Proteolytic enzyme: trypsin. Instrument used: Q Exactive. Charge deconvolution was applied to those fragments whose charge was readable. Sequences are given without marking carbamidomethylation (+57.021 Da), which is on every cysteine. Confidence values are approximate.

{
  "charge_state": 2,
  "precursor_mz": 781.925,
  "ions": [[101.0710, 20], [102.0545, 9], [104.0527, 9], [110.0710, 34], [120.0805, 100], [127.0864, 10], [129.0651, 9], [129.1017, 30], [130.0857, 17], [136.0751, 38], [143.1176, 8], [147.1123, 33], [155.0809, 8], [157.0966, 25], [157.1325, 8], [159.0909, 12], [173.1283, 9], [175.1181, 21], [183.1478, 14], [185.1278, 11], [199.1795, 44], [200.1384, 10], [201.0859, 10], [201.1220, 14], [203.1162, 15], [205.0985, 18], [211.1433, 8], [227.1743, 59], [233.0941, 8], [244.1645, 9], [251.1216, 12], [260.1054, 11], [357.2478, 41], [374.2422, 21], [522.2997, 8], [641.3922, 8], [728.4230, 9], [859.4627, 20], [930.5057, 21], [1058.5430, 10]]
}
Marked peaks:
  101.0710 immonium Q
  104.0527 immonium M
  120.0805 immonium F
  129.1017 y1-H2O+
  130.0857 y1-NH3+
  147.1123 y1+
  157.0966 int(GV)
  183.1478 int(PI-CO)
  199.1795 a2+
  211.1433 int(PI)
  227.1743 b2+
  260.1054 int(MQ)
  357.2478 y3+
  374.2422 b3+
  641.3922 y6+
  728.4230 y7+
  859.4627 y8+
  930.5057 y9+
Possible peptides:
- LLFMQAMSGVQPIK (confidence 0.99)
Mods: none
Formula: C71H119N17O18S2
Share of listed intensity explained: 63%
Bond coverage: 8 of 13
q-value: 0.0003
Precursor neutral mass: 1561.835 Da
Order taken from the database: M4-Q5, G9-Q11, P12-I13